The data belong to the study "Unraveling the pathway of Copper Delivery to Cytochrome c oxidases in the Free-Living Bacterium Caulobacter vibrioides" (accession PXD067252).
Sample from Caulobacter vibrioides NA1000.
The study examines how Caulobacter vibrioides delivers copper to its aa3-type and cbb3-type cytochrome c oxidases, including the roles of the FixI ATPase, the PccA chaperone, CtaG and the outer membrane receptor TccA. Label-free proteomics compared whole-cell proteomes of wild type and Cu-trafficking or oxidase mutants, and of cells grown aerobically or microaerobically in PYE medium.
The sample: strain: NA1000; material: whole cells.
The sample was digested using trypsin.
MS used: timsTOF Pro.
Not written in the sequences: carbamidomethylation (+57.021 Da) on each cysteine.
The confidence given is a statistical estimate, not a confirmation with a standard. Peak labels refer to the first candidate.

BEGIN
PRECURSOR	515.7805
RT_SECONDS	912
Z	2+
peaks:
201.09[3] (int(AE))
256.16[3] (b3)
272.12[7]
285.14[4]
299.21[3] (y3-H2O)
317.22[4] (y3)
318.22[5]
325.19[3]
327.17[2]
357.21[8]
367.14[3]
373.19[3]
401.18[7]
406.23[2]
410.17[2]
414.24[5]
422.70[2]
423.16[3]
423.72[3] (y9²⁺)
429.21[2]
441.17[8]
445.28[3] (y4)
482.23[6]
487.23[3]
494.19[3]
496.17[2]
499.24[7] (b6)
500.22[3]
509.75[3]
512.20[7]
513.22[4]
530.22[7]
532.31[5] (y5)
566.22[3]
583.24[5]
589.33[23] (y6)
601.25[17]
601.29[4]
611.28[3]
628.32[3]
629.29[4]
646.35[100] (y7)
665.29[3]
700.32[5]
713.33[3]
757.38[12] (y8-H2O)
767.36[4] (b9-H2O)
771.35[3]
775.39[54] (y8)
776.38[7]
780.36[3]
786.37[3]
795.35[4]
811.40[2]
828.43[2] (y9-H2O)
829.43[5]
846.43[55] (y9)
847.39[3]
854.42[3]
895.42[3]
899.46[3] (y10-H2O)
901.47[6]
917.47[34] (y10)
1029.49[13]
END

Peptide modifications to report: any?
No, nothing to report.

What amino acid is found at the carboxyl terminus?
That is lysine (K).

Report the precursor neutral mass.
1029.546 Da = 2 × (m/z − 1.00728).

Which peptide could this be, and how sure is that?
1) LAAEGGSQAVK 99%